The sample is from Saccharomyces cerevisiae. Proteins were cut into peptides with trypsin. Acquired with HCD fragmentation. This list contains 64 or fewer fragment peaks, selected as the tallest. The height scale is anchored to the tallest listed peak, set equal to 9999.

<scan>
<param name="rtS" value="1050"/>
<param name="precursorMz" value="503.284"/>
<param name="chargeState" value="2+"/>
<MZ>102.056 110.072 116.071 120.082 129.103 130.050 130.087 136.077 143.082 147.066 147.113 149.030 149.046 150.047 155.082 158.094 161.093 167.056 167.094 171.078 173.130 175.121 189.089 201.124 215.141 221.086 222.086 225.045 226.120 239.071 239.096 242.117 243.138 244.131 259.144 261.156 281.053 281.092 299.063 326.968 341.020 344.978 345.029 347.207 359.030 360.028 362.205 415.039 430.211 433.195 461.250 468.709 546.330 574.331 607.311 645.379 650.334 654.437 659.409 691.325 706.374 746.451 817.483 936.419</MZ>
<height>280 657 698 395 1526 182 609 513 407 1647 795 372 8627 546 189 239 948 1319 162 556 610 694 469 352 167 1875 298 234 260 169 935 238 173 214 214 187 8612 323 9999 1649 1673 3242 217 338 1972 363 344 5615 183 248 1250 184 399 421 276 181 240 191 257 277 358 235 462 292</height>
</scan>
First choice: TSASIALTNK
Match confidence: high, 90%
PTMs: none
Share of listed intensity explained: 11%
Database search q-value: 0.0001
Source protein: Magnesium transporter MRS2, mitochondrial (MRS2, Q01926)
Order taken from the database: T1-S2, A6-L7
Assigned peaks: y1-H2O at 129.103; a2 at 161.093; y1 at 147.113; y1-NH3 at 130.087; b2-H2O at 171.078; b2 at 189.089; y8 at 817.483; y5 at 546.330; y3 at 362.205; y6 at 659.409; b3-H2O at 242.117; y7 at 746.451; y2-NH3 at 244.131; y2 at 261.156